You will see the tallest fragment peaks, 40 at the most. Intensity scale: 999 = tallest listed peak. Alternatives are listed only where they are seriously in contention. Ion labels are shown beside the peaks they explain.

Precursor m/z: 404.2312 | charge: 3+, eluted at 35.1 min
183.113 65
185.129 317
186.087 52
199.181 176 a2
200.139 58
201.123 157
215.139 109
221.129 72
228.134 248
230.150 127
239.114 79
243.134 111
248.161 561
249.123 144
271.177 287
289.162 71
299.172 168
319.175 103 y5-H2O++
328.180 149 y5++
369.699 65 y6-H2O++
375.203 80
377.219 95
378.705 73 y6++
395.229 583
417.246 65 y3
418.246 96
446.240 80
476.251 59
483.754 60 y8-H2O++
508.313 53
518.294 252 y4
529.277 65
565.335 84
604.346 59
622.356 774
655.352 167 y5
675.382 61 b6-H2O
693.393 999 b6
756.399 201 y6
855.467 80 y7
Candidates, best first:
* LLEVTHTLER, probability 0.99
Modified residues: none
Molecular formula: C53H91N15O17
Calculated mass: 1209.6717 Da
Error: +0.0 ppm
Share of listed intensity explained: 34%
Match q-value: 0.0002
Protein match: Elongation factor 4 (lepA, Q8KCH0)
Taxon: Chlorobaculum tepidum
Residues the ladder does not order: L1-E3, L8-R10
Probably mixed in: IAGGIFTK [z=2] - b2 185.129, y2 248.161, b4 299.172, y3 395.229, y4 508.313, y5 565.335, y6 622.356

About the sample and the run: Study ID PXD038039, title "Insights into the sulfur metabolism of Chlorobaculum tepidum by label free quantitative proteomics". The specimen is from Chlorobaculum tepidum TLS. Recorded for this sample: material: extracellular sulfur globules; time: 20 hours post incubation. The proteins had been digested by trypsin. Fragmentation | HCD.